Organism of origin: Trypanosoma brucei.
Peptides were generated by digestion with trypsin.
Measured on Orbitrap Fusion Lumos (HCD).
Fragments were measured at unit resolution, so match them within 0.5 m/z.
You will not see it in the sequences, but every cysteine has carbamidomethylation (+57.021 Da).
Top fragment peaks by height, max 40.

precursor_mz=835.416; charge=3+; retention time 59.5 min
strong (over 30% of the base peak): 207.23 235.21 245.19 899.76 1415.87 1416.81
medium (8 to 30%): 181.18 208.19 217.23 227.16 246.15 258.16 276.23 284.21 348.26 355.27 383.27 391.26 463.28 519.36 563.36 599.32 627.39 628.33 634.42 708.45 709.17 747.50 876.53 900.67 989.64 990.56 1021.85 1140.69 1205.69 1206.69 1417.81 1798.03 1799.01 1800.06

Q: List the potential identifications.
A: SFLDPM[Oxidation]PEGVPLSELELDKDEK
Chance of being right: 0.99
Other contenders: -

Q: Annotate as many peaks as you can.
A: 207.23 is a2+ | 217.23 is b2-H2O+ | 235.21 is b2+ | 258.16 is y2-H2O+ | 276.23 is y2+ | 348.26 is b3+ | 391.26 is y3+ | 463.28 is b4+ | 519.36 is y4+ | 634.42 is y5+ | 708.45 is y12++ | 747.50 is y6+ | 876.53 is y7+ | 899.76 is y16++ | 989.64 is y8+ | 1021.85 is y18++ | 1205.69 is y10+ | 1206.69 is y10+ 13C | 1415.87 is y12+ | 1416.81 is y12+ 13C | 1798.03 is y16+ | 1799.01 is y16+ 13C

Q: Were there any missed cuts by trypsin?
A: The number of missed sites is 1: after K19.

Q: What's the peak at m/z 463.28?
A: m/z 463.28 is identified as b4+, representing the first 4 residues (SFLD), charge 1+.